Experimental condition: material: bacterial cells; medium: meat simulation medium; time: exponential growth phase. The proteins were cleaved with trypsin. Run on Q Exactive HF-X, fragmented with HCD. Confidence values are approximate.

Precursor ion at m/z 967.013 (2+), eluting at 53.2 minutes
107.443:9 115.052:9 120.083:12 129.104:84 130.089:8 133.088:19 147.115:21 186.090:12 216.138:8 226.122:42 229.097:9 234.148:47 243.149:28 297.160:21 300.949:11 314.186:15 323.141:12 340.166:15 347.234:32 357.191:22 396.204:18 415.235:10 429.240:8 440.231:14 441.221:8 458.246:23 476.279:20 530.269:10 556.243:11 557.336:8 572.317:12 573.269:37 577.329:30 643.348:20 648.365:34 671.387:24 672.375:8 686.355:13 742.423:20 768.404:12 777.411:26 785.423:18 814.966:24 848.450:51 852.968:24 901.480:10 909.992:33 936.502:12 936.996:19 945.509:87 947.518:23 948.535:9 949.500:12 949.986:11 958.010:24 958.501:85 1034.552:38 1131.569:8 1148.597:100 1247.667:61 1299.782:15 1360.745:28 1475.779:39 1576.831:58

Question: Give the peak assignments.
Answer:
y1 +K: 147.12
y2 +S: 234.15
y3 +L: 347.23
y4 +E: 476.28
y5 +T: 577.33
y6 +A: 648.37
y7 +E: 777.41
y8 +A: 848.45
y9 +V: 947.52
y10 +S: 1034.55
y11 +N: 1148.60
y12 +V: 1247.67
y13 +L: 1360.75
y14 +D: 1475.78
y15 +T: 1576.83
y16++ +K: 852.97
y17++ +N: 909.99
b1 +(+43.01)-A: 115.05
b2 +N: 229.10
b3 +K: 357.19
b4 +T: 458.25
b5 +D: 573.27
b6 +L: 686.36
b7 +V: 785.42
y1-H2O: 129.10
y1-NH3: 130.09
y2-H2O: 216.14
y11-NH3: 1131.57
y17-NH3++: 901.48
b3-NH3: 340.17
b4-H2O: 440.23
b5-NH3: 556.24
b7-NH3: 768.40
precursor-H2O++: 958.01
precursor-NH3++: 958.50
int(NK): 243.15
int(TDLV): 429.24

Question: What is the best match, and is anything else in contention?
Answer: (+43.01)-ANKTDLVNSVAEATELSK - 90%

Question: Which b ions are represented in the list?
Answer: b1, b2, b3, b4, b5, b6 and b7.

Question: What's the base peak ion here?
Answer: m/z 1148.597 is y11: the last 11 residues (NSVAEATELSK), charge 1+.

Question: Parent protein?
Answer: HU family DNA-binding protein (hbs, A0A1D2JWY2, Brochothrix thermosphacta), residues 2 to 19.

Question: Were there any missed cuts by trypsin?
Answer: The sequence shows 1: after K3.